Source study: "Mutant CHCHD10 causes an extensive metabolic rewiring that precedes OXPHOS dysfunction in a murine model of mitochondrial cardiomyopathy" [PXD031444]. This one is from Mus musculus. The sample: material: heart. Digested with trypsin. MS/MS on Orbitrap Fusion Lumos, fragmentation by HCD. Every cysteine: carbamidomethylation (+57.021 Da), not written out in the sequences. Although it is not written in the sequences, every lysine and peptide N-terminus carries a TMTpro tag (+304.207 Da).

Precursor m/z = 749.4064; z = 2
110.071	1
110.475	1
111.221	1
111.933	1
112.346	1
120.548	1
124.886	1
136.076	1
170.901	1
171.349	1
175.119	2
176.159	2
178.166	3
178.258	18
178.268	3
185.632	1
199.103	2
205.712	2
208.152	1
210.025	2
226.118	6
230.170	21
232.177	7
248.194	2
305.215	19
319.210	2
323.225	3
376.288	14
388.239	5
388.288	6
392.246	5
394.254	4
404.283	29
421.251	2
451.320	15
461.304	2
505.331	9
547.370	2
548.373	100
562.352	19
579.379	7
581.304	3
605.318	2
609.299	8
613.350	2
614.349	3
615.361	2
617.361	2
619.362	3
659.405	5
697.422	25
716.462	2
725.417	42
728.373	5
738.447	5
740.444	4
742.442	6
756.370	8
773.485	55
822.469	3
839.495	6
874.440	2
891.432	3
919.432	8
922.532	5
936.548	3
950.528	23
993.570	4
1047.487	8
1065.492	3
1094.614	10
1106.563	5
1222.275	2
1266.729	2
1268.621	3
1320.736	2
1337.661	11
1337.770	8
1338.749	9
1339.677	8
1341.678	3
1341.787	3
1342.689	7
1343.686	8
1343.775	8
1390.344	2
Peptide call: SGCFYQK
Match confidence: 0.98
Mods: only the fixed ones; Elemental formula: C55[13C]14H106N12[15N]4O18S; Error: +2.6 ppm; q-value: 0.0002; From protein: Myelin-associated oligodendrocyte basic protein (Mobp, Q9D2P8); Protein positions: 49-55; Species: Mus musculus; Precursor neutral mass: 1496.798 Da; Order taken from the database: G2-C3
Fragment matches:
- 451.32: y1
- 579.38: y2
- 742.44: y3
- 1106.56: y6
- 392.25: b1
- 609.30: b3
- 756.37: b4
- 919.43: b5
- 1047.49: b6
- 562.35: y2-NH3
- 725.42: y3-NH3
- 581.30: a3
- 728.37: a4
- 891.43: a5
- 136.08: immonium Y
- 305.22: intact tag